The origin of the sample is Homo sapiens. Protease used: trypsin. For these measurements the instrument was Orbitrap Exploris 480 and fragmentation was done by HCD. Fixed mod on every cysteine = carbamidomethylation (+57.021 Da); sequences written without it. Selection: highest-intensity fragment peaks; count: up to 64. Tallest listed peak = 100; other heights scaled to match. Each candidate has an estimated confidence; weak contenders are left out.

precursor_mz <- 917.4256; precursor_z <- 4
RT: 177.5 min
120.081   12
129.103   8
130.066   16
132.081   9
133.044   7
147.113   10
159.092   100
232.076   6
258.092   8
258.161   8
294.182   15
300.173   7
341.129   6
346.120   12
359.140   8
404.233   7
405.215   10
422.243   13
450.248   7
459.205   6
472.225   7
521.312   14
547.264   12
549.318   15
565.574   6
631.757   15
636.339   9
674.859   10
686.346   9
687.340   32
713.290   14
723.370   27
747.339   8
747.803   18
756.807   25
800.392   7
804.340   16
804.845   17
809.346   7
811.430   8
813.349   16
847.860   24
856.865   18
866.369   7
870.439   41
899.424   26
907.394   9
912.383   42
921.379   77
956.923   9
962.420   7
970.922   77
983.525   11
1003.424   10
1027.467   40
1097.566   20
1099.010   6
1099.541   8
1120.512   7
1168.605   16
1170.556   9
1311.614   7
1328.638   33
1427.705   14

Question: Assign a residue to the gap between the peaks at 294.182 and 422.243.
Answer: The residue mass of glutamine (Q) is 128.059, which matches the gap of 128.061.

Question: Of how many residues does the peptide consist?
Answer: The peptide has 31 residues.

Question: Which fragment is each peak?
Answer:
ion	m/z
y1 +K	147.113
y2 +F	294.182
y3 +Q	422.243
y4 +V	521.312
y5 +D	636.339
y6 +S	723.370
y7 +F	870.439
y8 +L	983.525
y9 +N	1097.566
y10 +A	1168.605
y11 +C	1328.638
y12 +V	1427.705
b4	547.264
b6 +MM	809.346
b7 +G	866.369
b8 +H	1003.424
b11 2+ +GSD	631.757
b12 2+ +Y	713.290
b13 2+ +S	756.807
b14 2+ +L	813.349
b15 2+ +S	856.865
b16 2+ +E	921.379
b17 2+ +V	970.922
b18 2+ +L	1027.467
b19 2+ +W	1120.512
b19 3+	747.339
y1-H2O	129.103
y3-H2O	404.233
y3-NH3	405.215
y11-NH3	1311.614
b13-H2O 2+	747.803
b14-H2O 2+	804.340
b15-H2O 2+	847.860
b16-H2O 2+	912.383
int CA	232.076
int LW	300.173
int CAN	346.120
int CANL	459.205
imm. F	120.081
imm. C(cam)	133.044
imm. W	159.092
b14-H2O 2+ isotope	804.845

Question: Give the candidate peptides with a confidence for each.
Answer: RFQDMMGHGSDYSLSEVLWVCANLFSDVQFK
Match confidence: confident, 99%

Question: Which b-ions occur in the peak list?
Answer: b4, b6, b7, b8, b11, b12, b13, b14, b15, b16, b17, b18 and b19.

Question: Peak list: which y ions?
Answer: y1, y2, y3, y4, y5, y6, y7, y8, y9, y10, y11 and y12.

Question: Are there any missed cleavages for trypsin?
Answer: After R1; 1 in total.